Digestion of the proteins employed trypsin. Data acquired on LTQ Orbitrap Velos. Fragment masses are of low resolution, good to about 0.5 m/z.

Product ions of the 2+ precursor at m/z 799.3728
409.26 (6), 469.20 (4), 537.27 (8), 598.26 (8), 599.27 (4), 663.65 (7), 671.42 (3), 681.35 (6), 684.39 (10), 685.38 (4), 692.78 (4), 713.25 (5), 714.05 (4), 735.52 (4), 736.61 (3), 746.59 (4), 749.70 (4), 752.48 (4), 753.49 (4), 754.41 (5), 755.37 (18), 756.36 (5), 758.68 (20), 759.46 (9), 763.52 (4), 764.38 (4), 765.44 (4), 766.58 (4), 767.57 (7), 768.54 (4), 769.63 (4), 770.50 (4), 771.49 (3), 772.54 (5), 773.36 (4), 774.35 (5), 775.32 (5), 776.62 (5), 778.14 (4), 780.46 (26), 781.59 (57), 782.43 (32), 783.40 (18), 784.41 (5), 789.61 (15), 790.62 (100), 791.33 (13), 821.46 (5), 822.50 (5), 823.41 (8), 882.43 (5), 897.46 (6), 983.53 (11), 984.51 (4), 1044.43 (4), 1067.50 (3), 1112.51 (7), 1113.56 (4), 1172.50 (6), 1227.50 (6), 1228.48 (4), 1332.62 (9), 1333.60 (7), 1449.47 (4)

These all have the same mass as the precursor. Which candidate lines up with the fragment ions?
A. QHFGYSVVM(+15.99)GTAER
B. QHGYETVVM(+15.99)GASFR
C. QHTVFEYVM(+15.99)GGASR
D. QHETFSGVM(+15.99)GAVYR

The answer is B.

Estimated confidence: high
Identified fragments: [(409.26, "y3"), (537.27, "y5"), (684.39, "y6"), (783.40, "y7"), (882.43, "y8"), (983.53, "y9"), (1112.51, "y10"), (1332.62, "y12"), (765.44, "y7-H2O"), (469.20, "b4-NH3"), (598.26, "b5-NH3"), (897.46, "b8-NH3"), (1044.43, "b9-NH3"), (1172.50, "b11-NH3"), (790.62, "parent-H2O(2+)"), (791.33, "parent-NH3(2+)"), (599.27, "b5-NH3+i"), (685.38, "y6+i"), (784.41, "y7+i"), (984.51, "y9+i"), (1113.56, "y10+i"), (1333.60, "y12+i")]